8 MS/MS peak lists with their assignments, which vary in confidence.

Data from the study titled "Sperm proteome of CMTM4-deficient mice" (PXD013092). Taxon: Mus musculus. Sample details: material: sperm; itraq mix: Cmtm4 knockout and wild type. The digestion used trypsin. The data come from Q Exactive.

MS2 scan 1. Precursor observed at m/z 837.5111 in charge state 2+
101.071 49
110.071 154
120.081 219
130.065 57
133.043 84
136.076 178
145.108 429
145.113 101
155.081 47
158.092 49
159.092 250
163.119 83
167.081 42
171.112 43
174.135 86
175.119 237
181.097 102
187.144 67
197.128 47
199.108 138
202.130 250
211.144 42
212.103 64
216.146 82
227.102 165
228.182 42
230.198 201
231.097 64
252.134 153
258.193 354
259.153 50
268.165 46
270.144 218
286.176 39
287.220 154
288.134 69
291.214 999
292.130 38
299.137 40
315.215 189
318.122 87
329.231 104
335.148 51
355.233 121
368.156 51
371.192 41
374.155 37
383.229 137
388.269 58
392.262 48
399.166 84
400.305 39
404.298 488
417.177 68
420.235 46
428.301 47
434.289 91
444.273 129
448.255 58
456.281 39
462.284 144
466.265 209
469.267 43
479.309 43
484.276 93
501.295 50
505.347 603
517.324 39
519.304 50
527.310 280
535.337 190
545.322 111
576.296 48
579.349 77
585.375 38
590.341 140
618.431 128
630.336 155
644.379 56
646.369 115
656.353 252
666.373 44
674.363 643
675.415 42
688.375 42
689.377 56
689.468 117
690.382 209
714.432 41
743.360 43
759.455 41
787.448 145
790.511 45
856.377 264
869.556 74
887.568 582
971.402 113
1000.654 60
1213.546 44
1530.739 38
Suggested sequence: (itraq4)-LWTEIPTAITIK(itraq4), high
Mass error: +4.1 ppm; Explained intensity: 57%; Protein: Inositol 1,4,5-trisphosphate-gated calcium channel ITPR3 (Itpr3, P70227); Residues: 802-813; Neutral mass: 1673.008 Da
Fragment matches: 291.214 y(1) +K(itraq4) | 404.298 y(2) +I | 505.347 y(3) +T | 618.431 y(4) +I | 689.468 y(5) +A | 790.511 y(6) +T | 887.568 y(7) +P | 1000.654 y(8) +I | 258.193 b(1) +(itraq4)-L | 444.273 b(2) +W | 545.322 b(3) +T | 674.363 b(4) +E | 787.448 b(5) +I | 869.556 y(7)-H2O | 527.310 b(3)-H2O | 656.353 b(4)-H2O | 230.198 a(1) | 517.324 a(3) | 646.369 a(4) | 759.455 a(5) | 171.112 internal PT-CO | 181.097 internal PT-H2O | 199.108 internal PT | 211.144 internal IP | 231.097 internal TE | 252.134 internal PTA-H2O | 268.165 internal TAI-H2O | 270.144 internal PTA | 286.176 internal TAI | 288.134 internal WT | 383.229 internal IPTA | 399.166 internal WTE-H2O | 417.177 internal WTE | 484.276 internal PTAIT | 159.092 imm(W) | 145.108 whole tag

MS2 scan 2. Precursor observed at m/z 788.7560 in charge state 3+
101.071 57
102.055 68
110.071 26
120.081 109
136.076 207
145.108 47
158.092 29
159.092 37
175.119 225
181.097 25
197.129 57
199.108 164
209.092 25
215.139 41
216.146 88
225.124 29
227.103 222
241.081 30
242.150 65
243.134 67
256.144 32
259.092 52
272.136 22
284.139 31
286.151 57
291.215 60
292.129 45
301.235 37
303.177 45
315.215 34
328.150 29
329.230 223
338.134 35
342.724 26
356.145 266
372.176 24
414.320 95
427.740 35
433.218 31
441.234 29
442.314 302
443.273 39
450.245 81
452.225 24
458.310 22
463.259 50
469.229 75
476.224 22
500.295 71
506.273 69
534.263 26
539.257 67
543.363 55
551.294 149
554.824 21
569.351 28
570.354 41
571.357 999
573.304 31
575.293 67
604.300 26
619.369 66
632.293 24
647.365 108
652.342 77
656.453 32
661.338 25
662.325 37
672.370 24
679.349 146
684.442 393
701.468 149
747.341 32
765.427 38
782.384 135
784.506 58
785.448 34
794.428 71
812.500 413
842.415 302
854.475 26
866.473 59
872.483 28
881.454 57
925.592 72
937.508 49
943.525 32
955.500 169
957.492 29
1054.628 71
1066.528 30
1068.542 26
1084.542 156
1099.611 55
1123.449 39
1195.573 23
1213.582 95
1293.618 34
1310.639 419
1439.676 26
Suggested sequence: (itraq4)-ALLELQLEPEELYQTFQR, low / (itraq4)-ALLELQLEPEEIYQTFQR, low
Neutral mass: 2363.246 Da
Fragment matches for the leading candidate: 175.119 y(1) +R | 303.177 y(2) +Q | 450.245 y(3) +F | 551.294 y(4) +T | 679.349 y(5) +Q | 842.415 y(6) +Y | 955.500 y(7) +L | 1084.542 y(8) +E | 1213.582 y(9) +E | 1310.639 y(10) +P | 1439.676 y(11) +E | 216.146 b(1) +(itraq4)-A | 329.230 b(2) +L | 442.314 b(3) +L | 571.357 b(4) +E | 684.442 b(5) +L | 812.500 b(6) +Q | 925.592 b(7) +L | 1054.628 b(8) +E | 158.092 y(1)-NH3 | 286.151 y(2)-NH3 | 433.218 y(3)-NH3 | 534.263 y(4)-NH3 | 661.338 y(5)-H2O | 662.325 y(5)-NH3 | 1066.528 y(8)-H2O | 1195.573 y(9)-H2O | 1293.618 y(10)-NH3 | 301.235 a(2) | 414.320 a(3) | 543.363 a(4) | 784.506 a(6) | 199.108 internal EP-CO | 209.092 internal EP-H2O | 215.139 internal LE-CO | 225.124 internal LE-H2O | 227.103 internal EP | 241.081 internal EE-H2O | 242.150 internal LQ | 243.134 internal LE | 259.092 internal EE | 292.129 internal YQ | 338.134 internal EPE-H2O | 356.145 internal EPE | 372.176 internal EEL | 469.229 internal LEPE | 632.293 internal PEELY | 101.071 imm(Q) | 102.055 imm(E) | 120.081 imm(F) | 136.076 imm(Y) | 145.108 whole tag

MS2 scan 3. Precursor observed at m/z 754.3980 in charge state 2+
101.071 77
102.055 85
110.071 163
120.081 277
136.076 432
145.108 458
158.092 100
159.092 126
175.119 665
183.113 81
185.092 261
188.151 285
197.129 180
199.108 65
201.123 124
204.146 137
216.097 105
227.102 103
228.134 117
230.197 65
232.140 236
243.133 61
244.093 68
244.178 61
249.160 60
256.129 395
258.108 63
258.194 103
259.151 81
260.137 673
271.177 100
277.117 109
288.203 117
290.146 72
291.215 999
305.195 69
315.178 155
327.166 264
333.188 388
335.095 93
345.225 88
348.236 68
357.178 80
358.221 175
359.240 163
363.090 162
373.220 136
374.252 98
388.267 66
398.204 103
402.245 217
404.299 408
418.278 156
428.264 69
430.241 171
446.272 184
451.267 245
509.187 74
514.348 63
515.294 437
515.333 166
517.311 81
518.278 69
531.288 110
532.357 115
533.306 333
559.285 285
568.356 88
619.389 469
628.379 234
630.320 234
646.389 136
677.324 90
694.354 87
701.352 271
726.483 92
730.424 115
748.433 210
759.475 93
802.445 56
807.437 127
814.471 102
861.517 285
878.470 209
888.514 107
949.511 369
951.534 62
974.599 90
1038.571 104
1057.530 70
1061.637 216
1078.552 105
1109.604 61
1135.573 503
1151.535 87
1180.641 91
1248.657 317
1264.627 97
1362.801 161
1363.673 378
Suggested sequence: (itraq4)-DLGEAALNEYLR, high
Mass error: +1.0 ppm; Explained intensity: 37%; Protein: Cytosolic 10-formyltetrahydrofolate dehydrogenase (Aldh1l1, Q8R0Y6); Residues: 883-894; Neutral mass: 1506.781 Da
Fragment matches: 175.119 y(1) +R | 288.203 y(2) +L | 451.267 y(3) +Y | 694.354 y(5) +NE | 807.437 y(6) +L | 878.470 y(7) +A | 949.511 y(8) +A | 1078.552 y(9) +E | 1135.573 y(10) +G | 1248.657 y(11) +L | 260.137 b(1) +(itraq4)-D | 373.220 b(2) +L | 430.241 b(3) +G | 559.285 b(4) +E | 630.320 b(5) +A | 701.352 b(6) +A | 1057.530 b(9) +LNE | 158.092 y(1)-NH3 | 271.177 y(2)-NH3 | 677.324 y(5)-NH3 | 232.140 a(1) | 345.225 a(2) | 402.245 a(3) | 531.288 a(4) | 258.108 internal GEA | 357.178 internal LNE | 102.055 imm(E) | 136.076 imm(Y) | 145.108 whole tag

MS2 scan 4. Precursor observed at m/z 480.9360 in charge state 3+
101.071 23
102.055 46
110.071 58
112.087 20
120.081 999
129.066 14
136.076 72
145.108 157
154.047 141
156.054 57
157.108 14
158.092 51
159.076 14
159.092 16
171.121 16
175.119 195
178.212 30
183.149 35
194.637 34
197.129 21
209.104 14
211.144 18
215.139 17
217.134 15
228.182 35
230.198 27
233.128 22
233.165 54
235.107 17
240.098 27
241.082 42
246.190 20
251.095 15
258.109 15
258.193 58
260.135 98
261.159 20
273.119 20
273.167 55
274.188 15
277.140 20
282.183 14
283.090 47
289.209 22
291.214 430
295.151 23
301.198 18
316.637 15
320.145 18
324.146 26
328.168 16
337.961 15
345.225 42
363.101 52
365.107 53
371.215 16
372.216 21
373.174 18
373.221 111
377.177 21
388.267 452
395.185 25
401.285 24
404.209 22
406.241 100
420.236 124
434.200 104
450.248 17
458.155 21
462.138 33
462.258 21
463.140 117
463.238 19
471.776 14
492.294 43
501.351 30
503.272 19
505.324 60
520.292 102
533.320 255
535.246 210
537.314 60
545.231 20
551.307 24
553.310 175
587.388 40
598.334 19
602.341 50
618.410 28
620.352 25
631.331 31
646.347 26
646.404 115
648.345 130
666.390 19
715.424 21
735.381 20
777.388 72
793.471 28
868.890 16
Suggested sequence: (itraq4)-QFLLFLTGSDR, high
Mass error: -2.3 ppm; Explained intensity: 40%; Protein: Probable E3 ubiquitin-protein ligase HERC4 (Herc4, Q6PAV2); Residues: 986-996; Neutral mass: 1439.786 Da
Fragment matches: 175.119 y(1) +R | 377.177 y(3) +SD | 434.200 y(4) +G | 535.246 y(5) +T | 273.167 b(1) +(itraq4)-Q | 420.236 b(2) +F | 533.320 b(3) +L | 646.404 b(4) +L | 793.471 b(5) +F | 157.108 y(1)-H2O | 158.092 y(1)-NH3 | 273.119 y(2)-NH3 | 777.388 y(7)-H2O | 505.324 a(3) | 618.410 a(4) | 101.071 imm(Q) | 112.087 imm(R-NH3) | 120.081 imm(F) | 145.108 whole tag

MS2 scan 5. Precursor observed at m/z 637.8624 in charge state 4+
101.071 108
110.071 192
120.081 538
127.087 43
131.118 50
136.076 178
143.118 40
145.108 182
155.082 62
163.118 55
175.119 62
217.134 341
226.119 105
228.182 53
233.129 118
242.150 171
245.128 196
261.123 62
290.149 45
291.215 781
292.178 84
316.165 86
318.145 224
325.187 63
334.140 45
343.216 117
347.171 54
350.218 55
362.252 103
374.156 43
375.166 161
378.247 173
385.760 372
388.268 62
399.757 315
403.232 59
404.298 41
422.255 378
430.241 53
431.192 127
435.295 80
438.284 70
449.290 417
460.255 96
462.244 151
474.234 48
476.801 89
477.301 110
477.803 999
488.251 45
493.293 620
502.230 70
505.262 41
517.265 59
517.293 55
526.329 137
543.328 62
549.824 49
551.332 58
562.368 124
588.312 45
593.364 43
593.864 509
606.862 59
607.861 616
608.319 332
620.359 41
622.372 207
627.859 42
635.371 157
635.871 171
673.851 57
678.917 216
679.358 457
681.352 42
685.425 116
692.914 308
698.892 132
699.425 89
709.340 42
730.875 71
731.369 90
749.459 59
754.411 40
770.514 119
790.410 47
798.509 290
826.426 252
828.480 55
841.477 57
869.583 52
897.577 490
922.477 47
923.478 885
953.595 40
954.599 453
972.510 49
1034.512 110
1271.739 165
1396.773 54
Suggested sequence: (itraq4)-K(itraq4)GPNIVGPYGILQPFADAMK(itraq4), high
Mass error: -1.7 ppm; Explained intensity: 70%; Neutral mass: 2547.420 Da
Fragment matches: 291.215 y(1) +K(itraq4) | 422.255 y(2) +M | 493.293 y(3) +A | 608.319 y(4) +D | 679.358 y(5) +A | 826.426 y(6) +F | 923.478 y(7) +P | 462.244 y(7)^2+ | 685.425 b(4) | 343.216 b(4)^2+ | 798.509 b(5) +I | 399.757 b(5)^2+ | 897.577 b(6) +V | 449.290 b(6)^2+ | 954.599 b(7) +G | 477.803 b(7)^2+ | 526.329 b(8)^2+ +P | 607.861 b(9)^2+ +Y | 1271.739 b(10) +G | 692.914 b(11)^2+ +I | 749.459 b(12)^2+ +L | 1034.512 y(8)-NH3 | 517.265 y(8)-H2O^2+ | 627.859 b(10)-NH3^2+ | 770.514 a(5) | 869.583 a(6) | 127.087 internal GP-CO | 155.082 internal GP | 217.134 internal PF-CO | 226.119 internal QP | 233.129 internal PY-CO | 242.150 internal LQ | 245.128 internal PF | 261.123 internal PY | 316.165 internal PFA | 318.145 internal GPY | 325.187 internal PNI | 334.140 internal FAD | 375.166 internal GPYG | 431.192 internal PFAD | 502.230 internal PFADA | 101.071 imm(Q) | 120.081 imm(F) | 136.076 imm(Y) | 145.108 whole tag

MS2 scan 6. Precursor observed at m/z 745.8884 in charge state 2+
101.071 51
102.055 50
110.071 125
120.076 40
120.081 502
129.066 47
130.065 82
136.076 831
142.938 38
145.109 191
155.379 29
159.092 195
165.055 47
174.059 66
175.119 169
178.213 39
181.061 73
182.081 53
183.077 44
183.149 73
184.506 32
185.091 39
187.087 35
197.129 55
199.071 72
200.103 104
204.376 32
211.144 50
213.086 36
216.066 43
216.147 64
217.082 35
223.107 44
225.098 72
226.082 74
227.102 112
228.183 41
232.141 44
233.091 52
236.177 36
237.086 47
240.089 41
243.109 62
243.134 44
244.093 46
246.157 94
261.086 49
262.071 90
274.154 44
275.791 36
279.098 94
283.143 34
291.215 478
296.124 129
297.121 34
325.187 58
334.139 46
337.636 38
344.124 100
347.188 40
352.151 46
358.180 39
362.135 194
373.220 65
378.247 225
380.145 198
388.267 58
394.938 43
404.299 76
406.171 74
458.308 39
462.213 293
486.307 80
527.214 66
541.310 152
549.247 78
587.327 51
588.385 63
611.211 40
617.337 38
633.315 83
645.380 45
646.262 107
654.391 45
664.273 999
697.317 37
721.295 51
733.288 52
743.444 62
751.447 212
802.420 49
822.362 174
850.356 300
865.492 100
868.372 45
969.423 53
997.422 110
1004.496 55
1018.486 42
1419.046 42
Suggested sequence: (ac)-SSYFVNPLYSK(itraq4), high
Mass error: +3.2 ppm; Explained intensity: 35%; Protein: Homeobox protein Hox-D8 (Hoxd8, P23463); Residues: 2-12; Neutral mass: 1489.762 Da
Fragment matches: 291.215 y(1) +K(itraq4) | 378.247 y(2) +S | 541.310 y(3) +Y | 654.391 y(4) +L | 751.447 y(5) +P | 865.492 y(6) +N | 217.082 b(2) +(ac)-SS | 380.145 b(3) +Y | 527.214 b(4) +F | 199.071 b(2)-H2O | 362.135 b(3)-H2O | 102.055 a(1) | 352.151 a(3) | 325.187 internal NPL | 120.081 imm(F) | 136.076 imm(Y) | 145.109 whole tag

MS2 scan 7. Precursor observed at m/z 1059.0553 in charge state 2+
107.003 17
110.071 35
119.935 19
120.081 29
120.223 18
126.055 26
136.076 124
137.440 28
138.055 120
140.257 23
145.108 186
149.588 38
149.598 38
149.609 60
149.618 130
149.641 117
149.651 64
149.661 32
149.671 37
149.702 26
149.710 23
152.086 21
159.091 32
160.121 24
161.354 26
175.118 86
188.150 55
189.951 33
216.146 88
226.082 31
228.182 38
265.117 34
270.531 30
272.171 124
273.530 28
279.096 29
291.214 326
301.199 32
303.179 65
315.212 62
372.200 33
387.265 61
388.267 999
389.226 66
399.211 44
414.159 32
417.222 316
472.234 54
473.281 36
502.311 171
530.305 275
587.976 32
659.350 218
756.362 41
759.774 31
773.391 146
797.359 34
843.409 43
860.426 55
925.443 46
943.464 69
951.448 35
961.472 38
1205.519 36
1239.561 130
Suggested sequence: (itraq4)-ASNLENSTYDLYTIPK(itraq4), high
Mass error: +1.4 ppm; Explained intensity: 64%; Protein: Coatomer subunit alpha (Copa, Q8CIE6); Residues: 383-398; Neutral mass: 2116.096 Da
Fragment matches: 291.214 y(1) +K(itraq4) | 388.267 y(2) +P | 216.146 b(1) +(itraq4)-A | 303.179 b(2) +S | 417.222 b(3) +N | 530.305 b(4) +L | 659.350 b(5) +E | 773.391 b(6) +N | 860.426 b(7) +S | 961.472 b(8) +T | 1239.561 b(10) +YD | 399.211 b(3)-H2O | 756.362 b(6)-NH3 | 943.464 b(8)-H2O | 188.150 a(1) | 389.226 a(3) | 502.311 a(4) | 265.117 internal TY | 279.096 internal YD | 136.076 imm(Y) | 145.108 whole tag

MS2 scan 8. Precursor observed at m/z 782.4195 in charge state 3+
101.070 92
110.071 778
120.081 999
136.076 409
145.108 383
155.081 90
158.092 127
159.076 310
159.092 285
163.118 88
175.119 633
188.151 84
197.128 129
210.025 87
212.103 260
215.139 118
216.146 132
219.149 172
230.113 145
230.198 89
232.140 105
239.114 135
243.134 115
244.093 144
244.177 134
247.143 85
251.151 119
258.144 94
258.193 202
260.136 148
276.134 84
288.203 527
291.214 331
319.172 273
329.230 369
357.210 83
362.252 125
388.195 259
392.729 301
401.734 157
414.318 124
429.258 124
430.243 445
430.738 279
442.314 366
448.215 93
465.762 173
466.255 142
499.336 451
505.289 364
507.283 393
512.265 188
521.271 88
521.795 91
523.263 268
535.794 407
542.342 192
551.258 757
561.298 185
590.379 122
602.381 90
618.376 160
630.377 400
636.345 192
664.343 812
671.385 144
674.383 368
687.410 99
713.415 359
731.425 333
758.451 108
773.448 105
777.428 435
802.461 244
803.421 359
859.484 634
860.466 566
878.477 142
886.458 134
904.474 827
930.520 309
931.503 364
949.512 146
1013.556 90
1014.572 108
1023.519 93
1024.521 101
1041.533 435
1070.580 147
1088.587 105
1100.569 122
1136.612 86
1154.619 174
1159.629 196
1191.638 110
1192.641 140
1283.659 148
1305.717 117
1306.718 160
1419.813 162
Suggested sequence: (itraq4)-DQYLLTALELHTELLESGR, high
Mass error: -1.3 ppm; Explained intensity: 43%; Protein: RAB11-binding protein RELCH (Relch, Q148V7); Residues: 104-122; Neutral mass: 2344.237 Da
Fragment matches: 175.119 y(1) +R | 232.140 y(2) +G | 319.172 y(3) +S | 448.215 y(4) +E | 561.298 y(5) +L | 674.383 y(6) +L | 803.421 y(7) +E | 904.474 y(8) +T | 1041.533 y(9) +H | 521.271 y(9)^2+ | 1154.619 y(10) +L | 1283.659 y(11) +E | 260.136 b(1) +(itraq4)-D | 388.195 b(2) +Q | 551.258 b(3) +Y | 664.343 b(4) +L | 777.428 b(5) +L | 878.477 b(6) +T | 949.512 b(7) +A | 1191.638 b(9) +LE | 158.092 y(1)-NH3 | 886.458 y(8)-H2O | 1023.519 y(9)-H2O | 512.265 y(9)-H2O^2+ | 1136.612 y(10)-H2O | 860.466 b(6)-H2O | 931.503 b(7)-H2O | 523.263 a(3) | 636.345 a(4) | 101.070 imm(Q) | 110.071 imm(H) | 136.076 imm(Y) | 145.108 whole tag | 1024.521 y(9)-H2O isotope | 1192.641 b(9) isotope